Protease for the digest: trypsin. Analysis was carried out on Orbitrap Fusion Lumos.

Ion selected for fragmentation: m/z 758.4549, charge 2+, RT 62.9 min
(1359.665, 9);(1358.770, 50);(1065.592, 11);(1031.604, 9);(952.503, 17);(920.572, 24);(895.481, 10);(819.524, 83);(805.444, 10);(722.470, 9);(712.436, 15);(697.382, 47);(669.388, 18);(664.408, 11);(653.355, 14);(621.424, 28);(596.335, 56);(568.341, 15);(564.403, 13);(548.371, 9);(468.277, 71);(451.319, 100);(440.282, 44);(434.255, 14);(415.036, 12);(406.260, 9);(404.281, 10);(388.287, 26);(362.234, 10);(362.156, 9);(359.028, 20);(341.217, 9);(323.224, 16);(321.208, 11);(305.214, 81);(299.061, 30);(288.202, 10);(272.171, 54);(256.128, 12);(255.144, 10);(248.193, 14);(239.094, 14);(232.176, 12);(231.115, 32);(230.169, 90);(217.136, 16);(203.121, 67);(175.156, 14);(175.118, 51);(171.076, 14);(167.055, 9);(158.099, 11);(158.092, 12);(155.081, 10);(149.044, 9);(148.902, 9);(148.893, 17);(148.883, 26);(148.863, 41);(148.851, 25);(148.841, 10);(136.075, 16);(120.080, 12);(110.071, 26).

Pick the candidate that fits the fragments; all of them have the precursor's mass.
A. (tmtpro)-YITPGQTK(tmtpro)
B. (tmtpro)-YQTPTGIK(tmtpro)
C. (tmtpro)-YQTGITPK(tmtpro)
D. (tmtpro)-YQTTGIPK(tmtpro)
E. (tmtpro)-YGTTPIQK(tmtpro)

Choose B, (tmtpro)-YQTPTGIK(tmtpro). Tally of matched b and y ions: 3 for A, 12 for B, 8 for C, 8 for D and 3 for E.

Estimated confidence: 99%
Fragment matches: 451.319 -> y1, 819.524 -> y5, 305.214 -> intact tag, 468.277 -> b1, 596.335 -> b2, 697.382 -> b3, 440.282 -> a1, 621.424 -> y3, 920.572 -> y6, 669.388 -> a3, 952.503 -> b6, 136.075 -> Y immonium, 568.341 -> a2, 564.403 -> y2, 256.128 -> internal-PTG, 1065.592 -> b7, 895.481 -> b5, 1031.604 -> y7-NH3, 722.470 -> y4